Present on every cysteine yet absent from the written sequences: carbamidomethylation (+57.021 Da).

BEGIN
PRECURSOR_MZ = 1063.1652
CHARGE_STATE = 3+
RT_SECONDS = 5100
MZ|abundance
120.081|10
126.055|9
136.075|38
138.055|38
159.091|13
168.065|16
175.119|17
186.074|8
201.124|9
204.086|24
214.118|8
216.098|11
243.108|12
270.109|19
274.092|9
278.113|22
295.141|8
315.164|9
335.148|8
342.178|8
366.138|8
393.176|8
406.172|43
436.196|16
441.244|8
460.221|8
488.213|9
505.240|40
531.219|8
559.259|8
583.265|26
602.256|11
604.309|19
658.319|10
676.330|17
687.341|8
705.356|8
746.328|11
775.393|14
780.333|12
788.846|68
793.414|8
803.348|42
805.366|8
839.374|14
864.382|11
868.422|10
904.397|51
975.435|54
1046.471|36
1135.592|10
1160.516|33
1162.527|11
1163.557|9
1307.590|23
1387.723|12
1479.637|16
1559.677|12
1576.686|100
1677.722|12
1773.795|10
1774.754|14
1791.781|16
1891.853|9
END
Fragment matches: 175.119 [y1] | 335.148 [y2] | 436.196 [y3] | 583.265 [y4] | 746.328 [y5] | 803.348 [y6] | 904.397 [y7] | 975.435 [y8] | 1046.471 [y9] | 1160.516 [y10] | 1307.590 [y11] | 1479.637 [y13] | 1576.686 [y14] | 788.846 [y14^2] | 1677.722 [y15] | 839.374 [y15^2] | 1791.781 [y16] | 278.113 [b2] | 406.172 [b3] | 505.240 [b4] | 604.309 [b5] | 705.356 [b6] | 868.422 [b7] | 393.176 [y6-H2O^2] | 780.333 [y14-NH3^2] | 1774.754 [y16-NH3] | 687.341 [b6-H2O] | 201.124 [internal-VT] | 214.118 [internal-VN] | 216.098 [internal-NT] | 243.108 [internal-NQ] | 270.109 [internal-PGD] | 315.164 [internal-VNT] | 342.178 [internal-NQV] | 441.244 [internal-NQVV] | 531.219 [internal-PGDFN] | 602.256 [internal-PGDFNA] | 120.081 [imm F] | 136.075 [imm Y]
Suggested sequence: YNQVVTYQTTVVNTPGDFNAATGYFTCR
Confidence: near certain
Mods: only the fixed ones | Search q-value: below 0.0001 | Species: Dicentrarchus labrax | Order not fixed by the main ion series: Y1-N2, Q8-V12, G16-D17

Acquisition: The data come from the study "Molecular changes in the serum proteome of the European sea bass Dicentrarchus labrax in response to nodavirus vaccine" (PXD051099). The sample was taken from Dicentrarchus labrax. Conditions of this sample: material: blood serum. Protein digestion was performed with trypsin. MS instrument: Orbitrap Exploris 480.